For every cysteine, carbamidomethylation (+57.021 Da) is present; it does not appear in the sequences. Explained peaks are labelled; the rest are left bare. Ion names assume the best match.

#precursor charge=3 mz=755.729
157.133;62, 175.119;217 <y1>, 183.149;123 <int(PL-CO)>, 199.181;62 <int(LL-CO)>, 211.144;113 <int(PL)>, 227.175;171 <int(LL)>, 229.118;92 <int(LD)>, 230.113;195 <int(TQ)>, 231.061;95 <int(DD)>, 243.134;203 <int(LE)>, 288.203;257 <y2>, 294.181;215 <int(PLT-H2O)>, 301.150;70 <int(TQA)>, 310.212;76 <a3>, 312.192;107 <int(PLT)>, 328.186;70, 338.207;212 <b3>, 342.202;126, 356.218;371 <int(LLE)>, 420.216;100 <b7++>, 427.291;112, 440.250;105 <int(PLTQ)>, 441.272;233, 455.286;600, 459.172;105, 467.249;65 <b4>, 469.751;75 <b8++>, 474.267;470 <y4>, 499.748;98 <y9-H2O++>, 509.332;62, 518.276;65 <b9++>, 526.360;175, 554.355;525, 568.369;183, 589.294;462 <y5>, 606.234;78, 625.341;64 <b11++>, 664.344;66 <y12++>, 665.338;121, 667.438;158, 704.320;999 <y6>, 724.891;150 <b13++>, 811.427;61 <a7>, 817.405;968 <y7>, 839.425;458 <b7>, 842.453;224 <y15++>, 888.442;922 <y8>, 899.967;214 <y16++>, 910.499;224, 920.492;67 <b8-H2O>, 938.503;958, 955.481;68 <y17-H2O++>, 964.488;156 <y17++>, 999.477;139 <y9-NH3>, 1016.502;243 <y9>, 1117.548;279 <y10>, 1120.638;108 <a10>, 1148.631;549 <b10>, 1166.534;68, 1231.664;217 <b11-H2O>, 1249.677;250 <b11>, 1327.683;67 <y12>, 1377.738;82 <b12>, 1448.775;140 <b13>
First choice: [Gln->pyro-Glu]-QLLEDTRVPLTQALDDGEIR
Est. probability: 0.99
PTMs: cyclisation to pyroglutamate on the N-terminus
Formula: C97H161N27O35
Monoisotopic mass: 2264.1648 Da
Bonds covered: 15 of 19
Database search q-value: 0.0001
Protein: Chaperone protein dnaK1 (dnaK1, Q55154)
Protein's organism: Synechocystis sp.
Precursor neutral mass: 2264.165 Da

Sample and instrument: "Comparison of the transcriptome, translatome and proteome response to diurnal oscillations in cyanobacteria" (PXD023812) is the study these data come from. Sample: Synechocystis sp. PCC 6803 substr. GT-I. Recorded for this sample: strain: PCC 6803 substrain GT-I; material: cells; medium: BG-11; setting: turbidostat photobioreactor, artificial day-night light regime, 7% CO2. Proteolysis was carried out with trypsin. Fragmentation by HCD; spectra measured on Q Exactive HF.